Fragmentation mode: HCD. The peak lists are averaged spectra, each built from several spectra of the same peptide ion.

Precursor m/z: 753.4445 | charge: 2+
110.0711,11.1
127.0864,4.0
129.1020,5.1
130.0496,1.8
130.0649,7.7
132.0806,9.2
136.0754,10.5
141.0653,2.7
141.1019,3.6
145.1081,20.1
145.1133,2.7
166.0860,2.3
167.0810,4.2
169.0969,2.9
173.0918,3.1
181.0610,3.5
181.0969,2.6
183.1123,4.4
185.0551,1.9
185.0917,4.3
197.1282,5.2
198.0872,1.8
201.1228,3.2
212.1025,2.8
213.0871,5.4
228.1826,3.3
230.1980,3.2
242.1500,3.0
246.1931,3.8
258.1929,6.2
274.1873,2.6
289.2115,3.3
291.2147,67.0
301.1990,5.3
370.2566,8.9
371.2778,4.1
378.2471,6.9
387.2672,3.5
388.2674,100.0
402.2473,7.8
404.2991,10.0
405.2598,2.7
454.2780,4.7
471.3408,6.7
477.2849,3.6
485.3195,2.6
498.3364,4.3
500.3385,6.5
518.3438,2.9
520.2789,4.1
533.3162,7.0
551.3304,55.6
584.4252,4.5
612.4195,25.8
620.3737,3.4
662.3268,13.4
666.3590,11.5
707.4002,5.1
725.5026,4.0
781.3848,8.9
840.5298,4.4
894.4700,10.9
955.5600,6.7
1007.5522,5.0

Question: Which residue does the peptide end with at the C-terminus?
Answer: Lysine [K].

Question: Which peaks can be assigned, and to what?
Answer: immonium Y 136.0754; tag ion 145.1081; a1 230.1980; internal IQ 242.1500; b1 258.1929; y1-NH3 274.1873; y1 291.2147; y2-H2O 370.2566; b2 371.2778; y2 388.2674; a3 471.3408; y3-H2O 533.3162; y3 551.3304; a4 584.4252; b4 612.4195; y4 666.3590; b5 725.5026; y5 781.3848; b6 840.5298; y6 894.4700; b7 955.5600; y7 1007.5522

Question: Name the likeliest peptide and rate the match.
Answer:
1. [iTRAQ4plex]-IIQLLDDYPK[iTRAQ4plex] (0.99)

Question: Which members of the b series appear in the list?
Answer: b1, b2, b4, b5, b6 and b7.

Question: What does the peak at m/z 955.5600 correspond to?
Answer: The signal at m/z 955.5600 corresponds to b7, namely the first 7 residues (IIQLLDD), charge 1+.

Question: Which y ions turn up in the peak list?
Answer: y1, y2, y3, y4, y5, y6 and y7.